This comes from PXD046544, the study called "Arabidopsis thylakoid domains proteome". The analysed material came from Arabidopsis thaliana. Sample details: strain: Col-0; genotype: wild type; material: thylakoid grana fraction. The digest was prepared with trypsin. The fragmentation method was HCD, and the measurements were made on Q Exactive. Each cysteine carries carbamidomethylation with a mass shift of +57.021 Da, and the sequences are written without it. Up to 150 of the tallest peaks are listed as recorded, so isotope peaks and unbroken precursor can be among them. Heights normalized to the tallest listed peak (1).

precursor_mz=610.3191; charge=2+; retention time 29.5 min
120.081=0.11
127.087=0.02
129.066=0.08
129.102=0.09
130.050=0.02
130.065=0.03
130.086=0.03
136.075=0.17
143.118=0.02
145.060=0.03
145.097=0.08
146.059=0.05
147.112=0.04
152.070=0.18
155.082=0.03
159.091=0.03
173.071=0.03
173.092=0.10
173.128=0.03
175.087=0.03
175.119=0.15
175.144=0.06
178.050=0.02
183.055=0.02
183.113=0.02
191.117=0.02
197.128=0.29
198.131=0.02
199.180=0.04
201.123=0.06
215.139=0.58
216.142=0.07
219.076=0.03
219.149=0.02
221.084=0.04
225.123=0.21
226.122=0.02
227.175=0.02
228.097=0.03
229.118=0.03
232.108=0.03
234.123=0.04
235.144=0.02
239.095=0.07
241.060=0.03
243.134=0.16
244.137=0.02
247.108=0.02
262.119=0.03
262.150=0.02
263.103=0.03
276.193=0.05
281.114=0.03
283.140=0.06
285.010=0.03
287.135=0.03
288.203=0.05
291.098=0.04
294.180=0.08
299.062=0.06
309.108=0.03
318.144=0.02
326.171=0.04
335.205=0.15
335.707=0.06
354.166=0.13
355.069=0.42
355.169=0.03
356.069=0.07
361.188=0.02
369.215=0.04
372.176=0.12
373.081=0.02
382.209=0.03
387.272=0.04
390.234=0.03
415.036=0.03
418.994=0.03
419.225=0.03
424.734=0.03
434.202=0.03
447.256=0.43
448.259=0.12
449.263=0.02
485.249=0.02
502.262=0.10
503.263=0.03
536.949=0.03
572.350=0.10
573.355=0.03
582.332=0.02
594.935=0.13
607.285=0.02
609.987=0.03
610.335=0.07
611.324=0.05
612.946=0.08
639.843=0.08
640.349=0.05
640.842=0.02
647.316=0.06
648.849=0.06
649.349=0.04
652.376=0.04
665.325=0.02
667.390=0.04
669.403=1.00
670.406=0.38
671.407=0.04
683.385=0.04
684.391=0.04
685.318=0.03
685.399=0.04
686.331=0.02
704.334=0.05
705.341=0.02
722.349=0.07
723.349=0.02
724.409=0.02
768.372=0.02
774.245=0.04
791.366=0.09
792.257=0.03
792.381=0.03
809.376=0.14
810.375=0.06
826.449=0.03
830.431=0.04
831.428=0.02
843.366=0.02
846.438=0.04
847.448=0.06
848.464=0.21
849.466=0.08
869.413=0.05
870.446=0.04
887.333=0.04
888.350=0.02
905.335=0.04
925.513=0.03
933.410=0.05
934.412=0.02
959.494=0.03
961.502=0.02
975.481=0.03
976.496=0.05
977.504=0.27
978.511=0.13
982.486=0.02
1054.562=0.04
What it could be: no peptide assigned
Precursor neutral mass: 1218.624 Da